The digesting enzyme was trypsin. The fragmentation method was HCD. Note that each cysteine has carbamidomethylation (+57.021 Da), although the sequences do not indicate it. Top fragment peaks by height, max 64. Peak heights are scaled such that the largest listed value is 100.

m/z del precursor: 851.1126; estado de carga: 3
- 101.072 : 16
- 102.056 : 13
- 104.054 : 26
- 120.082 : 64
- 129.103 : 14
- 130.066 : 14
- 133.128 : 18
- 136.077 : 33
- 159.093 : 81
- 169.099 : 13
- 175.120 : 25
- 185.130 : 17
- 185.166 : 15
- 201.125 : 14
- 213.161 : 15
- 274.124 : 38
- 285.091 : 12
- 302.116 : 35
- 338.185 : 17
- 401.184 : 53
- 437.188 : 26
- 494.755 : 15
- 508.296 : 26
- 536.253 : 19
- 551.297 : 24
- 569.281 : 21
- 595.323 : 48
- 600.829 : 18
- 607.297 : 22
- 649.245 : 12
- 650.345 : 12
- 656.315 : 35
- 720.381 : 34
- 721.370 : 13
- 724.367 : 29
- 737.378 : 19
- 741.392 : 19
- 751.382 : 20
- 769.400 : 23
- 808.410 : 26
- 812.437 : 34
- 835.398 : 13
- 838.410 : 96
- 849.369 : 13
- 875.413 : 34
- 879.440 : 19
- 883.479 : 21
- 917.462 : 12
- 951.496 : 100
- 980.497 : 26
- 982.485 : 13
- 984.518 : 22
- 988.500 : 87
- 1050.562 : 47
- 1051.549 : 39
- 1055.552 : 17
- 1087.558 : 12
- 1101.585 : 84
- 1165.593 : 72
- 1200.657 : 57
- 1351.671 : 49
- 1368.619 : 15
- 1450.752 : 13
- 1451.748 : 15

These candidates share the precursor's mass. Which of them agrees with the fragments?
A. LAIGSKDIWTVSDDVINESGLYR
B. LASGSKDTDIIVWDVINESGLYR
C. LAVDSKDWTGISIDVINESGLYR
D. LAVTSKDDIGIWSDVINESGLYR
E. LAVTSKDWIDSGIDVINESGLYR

Answer: B
Matching b and y ions: 11 for A, 20 for B, 11 for C, 12 for D and 11 for E.

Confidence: 0.99
Peak identities: 175.120 y(1); 338.185 y(2); 508.296 y(4); 595.323 y(5); 724.367 y(6); 838.410 y(7); 951.496 y(8); 1050.562 y(9); 1165.593 y(10); 1351.671 y(11); 1450.752 y(12); 185.130 b(2); 875.413 b(9); 988.500 b(10); 494.755 b(10)++; 1101.585 b(11); 551.297 b(11)++; 1200.657 b(12); 600.829 b(12)++; 751.382 b(14)++; 185.166 int(IV-CO); 213.161 int(IV); 302.116 int(WD); 401.184 int(VWD); 102.056 immonium E; 136.077 immonium Y; 159.093 immonium W; 1451.748 y(12) M+1